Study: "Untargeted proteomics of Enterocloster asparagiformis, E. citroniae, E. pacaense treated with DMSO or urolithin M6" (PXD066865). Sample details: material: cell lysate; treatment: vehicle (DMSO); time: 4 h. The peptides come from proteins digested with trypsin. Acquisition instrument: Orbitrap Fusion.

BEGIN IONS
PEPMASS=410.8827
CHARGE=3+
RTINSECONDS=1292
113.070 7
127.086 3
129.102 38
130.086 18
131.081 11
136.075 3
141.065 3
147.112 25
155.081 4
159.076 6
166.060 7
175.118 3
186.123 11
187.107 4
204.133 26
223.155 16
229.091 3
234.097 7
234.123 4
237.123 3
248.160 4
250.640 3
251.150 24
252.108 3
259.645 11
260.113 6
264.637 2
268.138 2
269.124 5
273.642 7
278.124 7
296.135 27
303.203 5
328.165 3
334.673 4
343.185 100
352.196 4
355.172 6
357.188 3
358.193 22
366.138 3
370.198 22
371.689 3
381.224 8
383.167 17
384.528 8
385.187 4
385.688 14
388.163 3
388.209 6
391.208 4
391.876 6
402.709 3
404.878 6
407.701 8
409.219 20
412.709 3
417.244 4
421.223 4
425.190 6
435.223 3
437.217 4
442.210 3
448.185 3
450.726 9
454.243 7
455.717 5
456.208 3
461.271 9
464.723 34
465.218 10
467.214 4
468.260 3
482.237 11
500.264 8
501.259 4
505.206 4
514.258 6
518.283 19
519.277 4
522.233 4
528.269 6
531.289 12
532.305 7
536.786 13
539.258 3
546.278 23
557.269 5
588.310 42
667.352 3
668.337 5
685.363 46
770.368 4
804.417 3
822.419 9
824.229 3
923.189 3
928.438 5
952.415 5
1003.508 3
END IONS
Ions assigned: 343.185 is y_7²⁺, 685.363 is y_7, 588.310 is y_6, 129.102 is y_1-H2O, 464.723 is b_9²⁺, 296.135 is b_3, 204.133 is y_2, 147.112 is y_1, 251.150 is HI internal, 546.278 is b_5, 358.193 is y_10³⁺, 409.219 is b_4, 518.283 is a_5, 130.086 is y_1-NH3, 383.167 is PGNN internal, 223.155 is HI-CO internal, 536.786 is y_10²⁺, 531.289 is y_5, 186.123 is y_2-H2O, 131.081 is a_2, 482.237 is PGNNV internal, 822.419 is y_8, 407.701 is b_8²⁺, 381.224 is a_4, 278.124 is b_3-H2O, 273.642 is b_5²⁺, 514.258 is b_10²⁺, 528.269 is b_5-H2O, 391.876 is y_11³⁺, 404.878 is prec-H2O³⁺, 388.209 is HIH internal, 159.076 is b_2, 303.203 is y_3, 668.337 is y_7-NH3, 455.717 is b_9-H2O²⁺, 269.124 is PGN internal, 928.438 is b_9, 391.208 is b_4-H2O, 155.081 is PG internal, 334.673 is y_7-NH3²⁺, 187.107 is y_2-NH3, 417.244 is y_4, 352.196 is THI internal, 141.065 is b_2-H2O, 127.086 is PG-CO internal, 539.258 is PGNNVG internal, 468.260 is y_9²⁺, 229.091 is NN internal, 456.208 is b_9-NH3²⁺, 268.138 is a_3, 264.637 is b_5-H2O²⁺
Top candidate: GTHIHPGNNVGK
Reliability: very high
Next best: none found
Modified residues: none
Error: -0.2 ppm
Matched intensity: 73%
Bonds covered: 11 of 11
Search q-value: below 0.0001
Protein match: Large ribosomal subunit protein bL27 (rpmA, A0A3E2VHM0)
Taxon: Enterocloster citroniae
Neutral mass: 1229.626 Da